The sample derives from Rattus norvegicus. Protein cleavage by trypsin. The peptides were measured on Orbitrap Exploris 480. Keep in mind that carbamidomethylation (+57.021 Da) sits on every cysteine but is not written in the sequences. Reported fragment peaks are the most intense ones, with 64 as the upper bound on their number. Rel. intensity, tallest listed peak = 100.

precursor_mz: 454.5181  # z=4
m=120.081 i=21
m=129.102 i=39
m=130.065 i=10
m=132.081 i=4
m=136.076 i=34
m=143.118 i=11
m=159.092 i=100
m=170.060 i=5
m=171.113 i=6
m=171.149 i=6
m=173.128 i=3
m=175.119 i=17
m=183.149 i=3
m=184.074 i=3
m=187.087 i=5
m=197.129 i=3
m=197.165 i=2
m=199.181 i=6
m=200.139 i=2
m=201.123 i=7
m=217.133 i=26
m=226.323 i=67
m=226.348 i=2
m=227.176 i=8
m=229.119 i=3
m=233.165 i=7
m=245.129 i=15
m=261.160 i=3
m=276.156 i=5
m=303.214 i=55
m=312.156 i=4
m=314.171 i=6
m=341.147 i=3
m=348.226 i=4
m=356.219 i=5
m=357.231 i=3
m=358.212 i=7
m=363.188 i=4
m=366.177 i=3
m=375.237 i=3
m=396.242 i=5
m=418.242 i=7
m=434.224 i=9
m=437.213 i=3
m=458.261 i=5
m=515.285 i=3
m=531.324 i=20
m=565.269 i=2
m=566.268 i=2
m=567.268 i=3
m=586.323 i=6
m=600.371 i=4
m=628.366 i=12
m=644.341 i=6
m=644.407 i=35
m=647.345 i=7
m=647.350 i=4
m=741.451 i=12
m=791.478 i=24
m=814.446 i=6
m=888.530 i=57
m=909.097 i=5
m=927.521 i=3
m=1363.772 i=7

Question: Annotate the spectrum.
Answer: 175.119 is y1; 303.214 is y2; 418.242 is y3; 531.324 is y4; 644.407 is y5; 791.478 is y6; 396.242 is y6++; 888.530 is y7; 171.113 is b2; 628.366 is b6; 741.451 is b7; 927.521 is b8; 586.323 is b10++; 143.118 is a2; 600.371 is a6; 173.128 is int SL-CO; 199.181 is int LI-CO; 201.123 is int SL; 217.133 is int PF-CO; 227.176 is int LI; 229.119 is int ID; 233.165 is int FL-CO; 245.129 is int PF; 261.160 is int FL; 358.212 is int PFL; 458.261 is int IKES; 120.081 is immonium F; 159.092 is immonium W

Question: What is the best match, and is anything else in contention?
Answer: IGIKESLWPFLIDKR [0.99]

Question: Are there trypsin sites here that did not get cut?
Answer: 2, namely after K4 and K14.